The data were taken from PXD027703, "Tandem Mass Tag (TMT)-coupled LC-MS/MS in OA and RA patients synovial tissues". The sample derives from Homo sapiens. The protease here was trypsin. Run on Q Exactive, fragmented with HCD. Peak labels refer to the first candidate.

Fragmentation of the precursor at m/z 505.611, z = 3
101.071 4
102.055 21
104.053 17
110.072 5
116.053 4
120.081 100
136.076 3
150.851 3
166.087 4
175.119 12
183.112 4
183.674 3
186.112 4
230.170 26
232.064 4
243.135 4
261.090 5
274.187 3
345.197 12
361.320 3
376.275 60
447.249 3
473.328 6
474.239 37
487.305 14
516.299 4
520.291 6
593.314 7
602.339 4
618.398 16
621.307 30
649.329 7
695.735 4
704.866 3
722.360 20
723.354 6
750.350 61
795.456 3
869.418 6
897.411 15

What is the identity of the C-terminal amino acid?
Lysine [K].

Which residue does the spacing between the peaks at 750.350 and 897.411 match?
The residue mass of phenylalanine (F) is 147.068, which matches the gap of 147.061.

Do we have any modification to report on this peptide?
Yes. Reportable: a TMT 6/10/11-plex tag on the N-terminus and a TMT 6/10/11-plex tag on K8.

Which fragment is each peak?
376.28 y1 | 618.40 y3 | 345.20 b1 | 474.24 b2 | 621.31 b3 | 750.35 b4 | 897.41 b5 | 487.31 y2-H2O | 593.31 a3 | 869.42 a5 | 243.14 int. LE | 102.06 immonium E | 120.08 immonium F | 230.17 tag ion

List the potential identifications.
- (tmt)-DEFEFLEK(tmt) [98%]